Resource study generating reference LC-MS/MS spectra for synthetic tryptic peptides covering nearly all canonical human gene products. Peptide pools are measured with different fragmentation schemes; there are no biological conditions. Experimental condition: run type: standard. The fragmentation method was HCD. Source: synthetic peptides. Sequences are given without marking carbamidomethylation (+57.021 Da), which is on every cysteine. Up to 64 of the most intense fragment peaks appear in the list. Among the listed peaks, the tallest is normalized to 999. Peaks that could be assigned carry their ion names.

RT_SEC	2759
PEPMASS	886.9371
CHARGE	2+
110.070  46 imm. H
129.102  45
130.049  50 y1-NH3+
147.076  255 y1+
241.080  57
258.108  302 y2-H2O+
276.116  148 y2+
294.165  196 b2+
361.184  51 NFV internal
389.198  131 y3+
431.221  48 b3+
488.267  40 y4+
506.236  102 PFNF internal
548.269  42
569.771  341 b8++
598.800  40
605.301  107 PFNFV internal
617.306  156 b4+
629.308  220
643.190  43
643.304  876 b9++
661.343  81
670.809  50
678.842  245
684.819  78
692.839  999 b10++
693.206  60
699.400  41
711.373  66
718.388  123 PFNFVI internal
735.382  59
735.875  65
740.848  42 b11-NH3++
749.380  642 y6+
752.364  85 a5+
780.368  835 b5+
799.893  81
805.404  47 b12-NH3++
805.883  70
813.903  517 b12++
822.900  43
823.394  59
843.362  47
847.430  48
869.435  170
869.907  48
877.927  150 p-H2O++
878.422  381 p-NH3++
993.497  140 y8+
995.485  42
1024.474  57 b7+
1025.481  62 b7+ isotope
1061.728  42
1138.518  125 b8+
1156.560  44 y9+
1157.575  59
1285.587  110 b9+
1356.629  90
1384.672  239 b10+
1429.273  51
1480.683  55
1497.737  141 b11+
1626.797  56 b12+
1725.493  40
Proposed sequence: HRHWYPFNFVIEQ
Assignment confidence: confident
Chemical formula: C86H113N23O19
Calculated mass: 1771.8583 Da
Backbone bonds with an ion: 10 of 12
Precursor neutral mass: 1771.860 Da
Order not shown by the fragments: H1-R2, P6-F7